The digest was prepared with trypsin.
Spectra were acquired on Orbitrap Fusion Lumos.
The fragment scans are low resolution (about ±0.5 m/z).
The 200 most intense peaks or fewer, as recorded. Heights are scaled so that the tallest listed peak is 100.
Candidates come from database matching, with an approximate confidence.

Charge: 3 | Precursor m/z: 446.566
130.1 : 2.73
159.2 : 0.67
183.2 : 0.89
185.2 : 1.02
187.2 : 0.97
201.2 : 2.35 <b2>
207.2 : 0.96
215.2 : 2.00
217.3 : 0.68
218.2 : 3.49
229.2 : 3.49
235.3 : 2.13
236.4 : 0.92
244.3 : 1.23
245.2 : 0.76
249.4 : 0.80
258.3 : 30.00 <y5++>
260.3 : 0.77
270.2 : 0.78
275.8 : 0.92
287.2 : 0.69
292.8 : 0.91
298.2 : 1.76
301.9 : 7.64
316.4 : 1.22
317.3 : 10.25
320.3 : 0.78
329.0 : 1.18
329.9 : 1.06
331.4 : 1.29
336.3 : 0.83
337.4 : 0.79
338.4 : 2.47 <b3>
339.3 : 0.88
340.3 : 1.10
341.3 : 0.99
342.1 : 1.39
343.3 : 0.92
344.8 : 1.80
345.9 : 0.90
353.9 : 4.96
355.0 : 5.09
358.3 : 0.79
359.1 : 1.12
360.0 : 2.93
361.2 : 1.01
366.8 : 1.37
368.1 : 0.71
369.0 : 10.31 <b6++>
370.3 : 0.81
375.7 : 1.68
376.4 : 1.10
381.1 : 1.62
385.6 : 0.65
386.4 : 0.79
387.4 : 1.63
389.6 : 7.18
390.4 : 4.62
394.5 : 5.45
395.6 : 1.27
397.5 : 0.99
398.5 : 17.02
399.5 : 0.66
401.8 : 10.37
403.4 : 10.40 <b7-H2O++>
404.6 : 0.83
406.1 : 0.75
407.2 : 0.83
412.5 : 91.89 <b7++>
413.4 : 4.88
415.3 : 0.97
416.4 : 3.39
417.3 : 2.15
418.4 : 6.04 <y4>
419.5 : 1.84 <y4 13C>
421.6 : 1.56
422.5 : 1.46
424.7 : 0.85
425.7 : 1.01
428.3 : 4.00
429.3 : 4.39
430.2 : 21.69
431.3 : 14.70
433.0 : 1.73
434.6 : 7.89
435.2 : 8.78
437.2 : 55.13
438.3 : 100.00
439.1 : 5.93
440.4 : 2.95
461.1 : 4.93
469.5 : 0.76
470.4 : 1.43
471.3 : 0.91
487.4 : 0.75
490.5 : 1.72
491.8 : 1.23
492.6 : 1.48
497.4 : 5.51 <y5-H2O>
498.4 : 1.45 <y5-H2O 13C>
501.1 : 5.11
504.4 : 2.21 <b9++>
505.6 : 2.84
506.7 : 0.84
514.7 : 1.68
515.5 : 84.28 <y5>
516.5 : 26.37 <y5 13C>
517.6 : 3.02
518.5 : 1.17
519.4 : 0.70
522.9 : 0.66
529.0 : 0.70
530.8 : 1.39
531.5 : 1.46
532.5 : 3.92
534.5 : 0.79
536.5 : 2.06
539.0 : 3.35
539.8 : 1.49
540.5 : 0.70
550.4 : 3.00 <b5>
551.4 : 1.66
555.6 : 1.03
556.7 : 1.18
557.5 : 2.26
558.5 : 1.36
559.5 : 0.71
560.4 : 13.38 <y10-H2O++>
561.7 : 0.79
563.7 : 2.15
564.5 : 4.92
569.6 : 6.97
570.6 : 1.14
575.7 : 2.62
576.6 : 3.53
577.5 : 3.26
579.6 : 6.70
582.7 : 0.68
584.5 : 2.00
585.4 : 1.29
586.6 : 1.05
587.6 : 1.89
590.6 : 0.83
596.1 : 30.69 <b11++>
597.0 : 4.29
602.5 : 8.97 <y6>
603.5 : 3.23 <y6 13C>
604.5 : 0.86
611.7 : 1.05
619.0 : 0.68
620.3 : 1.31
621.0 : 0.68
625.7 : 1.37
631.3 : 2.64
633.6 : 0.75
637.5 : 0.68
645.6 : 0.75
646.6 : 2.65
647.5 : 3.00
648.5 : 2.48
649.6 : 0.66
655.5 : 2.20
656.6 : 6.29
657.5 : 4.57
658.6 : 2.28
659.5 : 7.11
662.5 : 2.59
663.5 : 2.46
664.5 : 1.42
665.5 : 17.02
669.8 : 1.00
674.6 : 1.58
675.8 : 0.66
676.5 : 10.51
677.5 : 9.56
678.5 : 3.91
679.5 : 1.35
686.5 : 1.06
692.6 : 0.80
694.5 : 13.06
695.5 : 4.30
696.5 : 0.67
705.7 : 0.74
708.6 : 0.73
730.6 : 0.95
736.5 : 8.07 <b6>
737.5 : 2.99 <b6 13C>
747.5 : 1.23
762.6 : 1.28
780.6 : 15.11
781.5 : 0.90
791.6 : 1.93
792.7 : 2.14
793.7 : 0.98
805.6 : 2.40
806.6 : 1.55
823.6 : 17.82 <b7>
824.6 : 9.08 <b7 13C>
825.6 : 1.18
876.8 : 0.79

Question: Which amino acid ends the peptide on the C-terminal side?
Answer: Lysine, written K.

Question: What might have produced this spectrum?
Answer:
#1 SLHPDWSPSAIK (prob. 0.99)